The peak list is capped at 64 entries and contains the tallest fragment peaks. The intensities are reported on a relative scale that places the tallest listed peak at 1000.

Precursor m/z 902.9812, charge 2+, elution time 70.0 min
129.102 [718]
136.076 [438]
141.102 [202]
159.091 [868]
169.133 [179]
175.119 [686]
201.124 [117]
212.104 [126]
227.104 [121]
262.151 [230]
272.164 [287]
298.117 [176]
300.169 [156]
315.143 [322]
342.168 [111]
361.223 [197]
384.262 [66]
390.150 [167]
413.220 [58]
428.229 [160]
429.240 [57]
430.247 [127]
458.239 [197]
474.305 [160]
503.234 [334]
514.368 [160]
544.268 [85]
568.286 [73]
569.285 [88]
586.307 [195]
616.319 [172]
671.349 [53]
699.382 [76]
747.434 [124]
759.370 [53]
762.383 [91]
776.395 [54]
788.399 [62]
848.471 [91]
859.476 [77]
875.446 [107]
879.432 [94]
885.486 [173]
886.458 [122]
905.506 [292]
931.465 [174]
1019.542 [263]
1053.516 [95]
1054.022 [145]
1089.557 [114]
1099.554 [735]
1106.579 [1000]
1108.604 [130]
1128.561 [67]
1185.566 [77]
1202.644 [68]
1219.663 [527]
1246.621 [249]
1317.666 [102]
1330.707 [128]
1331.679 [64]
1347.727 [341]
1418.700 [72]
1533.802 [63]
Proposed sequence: SALWQISNGTSSVIVSR
Conf.: near certain, 99%
Chemical formula: C78H129N23O26 | Calculated mass: 1803.9479 Da | Mass error: -0.0 ppm | Backbone bonds with an ion: 13 of 16 | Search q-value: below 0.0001
Peaks accounted for:
Imm-W	159.09
y1	175.12
IS internal	201.12
y2	262.15
b3	272.16
LW internal	300.17
WQ internal	315.14
y3	361.22
LWQ internal	428.23
a4	430.25
b4	458.24
y4	474.31
b5-18	568.29
b5	586.31
b6	699.38
y7	747.43
y8	848.47
y16^2	859.48
y9	905.51
y10	1019.54
y11-17	1089.56
y11	1106.58
y12-17	1202.64
y12	1219.66
y13-17	1330.71
b13	1331.68
y13	1347.73
y14	1533.80

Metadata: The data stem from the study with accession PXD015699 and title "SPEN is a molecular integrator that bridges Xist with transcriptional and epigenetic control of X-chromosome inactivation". The sample originates from Mus musculus. Sample conditions: material: nuclear extract; extract: GFP-trap immunoprecipitate. Protein digestion was performed with trypsin. The instrument was Q Exactive HF-X, and the fragmentation method was HCD.